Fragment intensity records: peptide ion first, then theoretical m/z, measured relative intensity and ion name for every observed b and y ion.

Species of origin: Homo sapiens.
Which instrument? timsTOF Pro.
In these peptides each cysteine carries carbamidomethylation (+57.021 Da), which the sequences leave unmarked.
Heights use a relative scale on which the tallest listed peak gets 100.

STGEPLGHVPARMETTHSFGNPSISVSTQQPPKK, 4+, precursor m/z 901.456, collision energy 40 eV
[
(1333.668, 41) b13;
(1212.695, 32) y11;
(1099.611, 33) y10;
(1012.579, 30) y9;
(913.510, 38) y8;
(901.476, 79) y17^2;
(901.436, 96) b17^2;
(878.437, 62) b9;
(857.960, 45) y16^2;
(784.426, 42) y15^2;
(779.368, 51) b8;
(725.430, 48) y6;
(642.309, 34) b7;
(606.851, 42) y11^2;
(550.309, 67) y10^2;
(469.313, 94) y4;
(246.108, 100) b3
]

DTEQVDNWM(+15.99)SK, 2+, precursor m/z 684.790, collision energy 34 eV
[
(1152.499, 10) y9;
(1023.456, 36) y8;
(988.401, 37) b8;
(895.398, 33) y7;
(802.321, 21) b7;
(796.329, 100) y6;
(681.302, 44) y5;
(567.260, 36) y4;
(474.183, 53) b4;
(381.180, 51) y3
]

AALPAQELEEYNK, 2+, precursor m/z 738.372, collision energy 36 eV
[
(1220.579, 35) y10;
(1123.527, 53) y9;
(1052.526, 49) b10;
(1052.490, 41) y8;
(924.431, 62) y7;
(795.388, 100) y6;
(682.304, 59) y5;
(681.357, 65) b7;
(553.262, 80) y4;
(424.219, 43) y3
]

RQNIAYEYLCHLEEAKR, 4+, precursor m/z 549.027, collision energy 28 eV
[
(1318.657, 6) y10;
(1155.594, 44) y9;
(1042.510, 23) y8;
(910.425, 30) b14^2;
(882.479, 13) y7;
(875.437, 20) b7;
(841.404, 34) y13^2;
(805.885, 53) y12^2;
(746.394, 38) b6;
(745.420, 28) y6;
(724.841, 100) b11^2;
(724.354, 56) y11^2;
(659.832, 43) y10^2;
(632.336, 45) y5;
(583.331, 55) b5;
(576.296, 26) b9^2;
(521.759, 53) y8^2;
(512.294, 32) b4;
(503.294, 16) y4;
(399.210, 39) b3
]

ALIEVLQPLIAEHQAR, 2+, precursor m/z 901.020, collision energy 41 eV
[
(1503.828, 43) y13;
(1275.717, 31) y11;
(1162.633, 26) y10;
(1034.574, 100) y9;
(937.521, 26) y8;
(824.437, 36) y7;
(767.466, 90) b7;
(711.353, 24) y6;
(639.408, 58) b6;
(526.324, 34) b5;
(511.274, 63) y4;
(427.255, 43) b4
]

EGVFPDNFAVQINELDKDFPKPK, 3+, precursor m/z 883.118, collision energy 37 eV
[
(1330.700, 10) y11;
(1231.142, 41) y21^2;
(1181.608, 61) y20^2;
(1108.073, 100) y19^2;
(1087.615, 79) y9;
(1059.547, 25) y18^2;
(945.012, 27) y16^2;
(871.478, 68) y15^2;
(859.504, 51) y7;
(835.959, 42) y14^2;
(759.331, 26) b7;
(731.409, 26) y6;
(722.396, 62) y12^2;
(616.382, 43) y5;
(433.208, 31) b4;
(286.140, 53) b3;
(244.166, 76) y2
]

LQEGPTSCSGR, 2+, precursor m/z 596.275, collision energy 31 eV
[
(950.400, 100) y9;
(821.357, 31) y8;
(764.336, 58) y7;
(667.283, 63) y6;
(566.235, 14) y5;
(479.203, 5) y4;
(428.214, 32) b4;
(242.150, 39) b2
]

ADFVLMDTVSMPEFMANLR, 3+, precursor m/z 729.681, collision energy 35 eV
[
(1195.560, 25) y10;
(1108.528, 46) y9;
(992.476, 58) b9;
(977.487, 45) y8;
(893.407, 52) b8;
(880.435, 15) y7;
(792.360, 59) b7;
(751.392, 43) y6;
(677.333, 55) b6;
(604.324, 45) y5;
(489.247, 100) y8^2;
(473.283, 62) y4;
(433.208, 52) b4;
(334.140, 84) b3
]

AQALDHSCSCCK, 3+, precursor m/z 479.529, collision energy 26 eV
[
(1237.476, 23) y10;
(1166.439, 17) y9;
(1053.355, 40) y8;
(938.328, 38) y7;
(883.373, 30) b8;
(801.269, 89) y6;
(714.237, 43) y5;
(683.271, 68) y11^2;
(636.310, 32) b6;
(619.242, 100) y10^2;
(583.723, 65) y9^2;
(554.206, 59) y4;
(527.181, 32) y8^2;
(499.251, 51) b5;
(469.668, 92) y7^2;
(467.174, 31) y3;
(307.143, 44) y2
]

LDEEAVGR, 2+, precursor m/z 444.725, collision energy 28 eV
[
(775.358, 100) y7;
(714.330, 13) b7;
(660.331, 55) y6;
(558.241, 15) b5;
(531.289, 12) y5;
(358.161, 4) b3;
(232.140, 14) y2
]

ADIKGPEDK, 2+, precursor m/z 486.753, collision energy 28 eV
[
(901.463, 10) y8;
(826.394, 32) b8;
(786.436, 42) y7;
(673.352, 44) y6;
(545.257, 100) y5;
(488.235, 19) y4;
(485.272, 36) b5;
(262.140, 9) y2
]

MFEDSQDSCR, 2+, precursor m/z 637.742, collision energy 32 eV
[
(1143.437, 25) y9;
(996.369, 100) y8;
(867.326, 42) y7;
(752.299, 58) y6;
(665.267, 56) y5;
(537.209, 41) y4;
(523.186, 41) b4;
(422.182, 34) y3
]

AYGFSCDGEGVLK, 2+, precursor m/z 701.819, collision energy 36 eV
[
(1168.530, 46) y11;
(1111.509, 79) y10;
(1044.373, 47) b10;
(964.440, 45) y9;
(877.408, 18) y8;
(717.378, 64) y7;
(602.351, 42) y6;
(416.287, 95) y4;
(292.129, 100) b3
]

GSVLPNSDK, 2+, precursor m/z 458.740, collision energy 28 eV
[
(772.420, 29) y7;
(673.352, 100) y6;
(655.341, 25) b7;
(560.267, 95) y5;
(463.215, 27) y4;
(357.213, 15) b4;
(349.172, 41) y3;
(262.140, 20) y2;
(244.129, 14) b3
]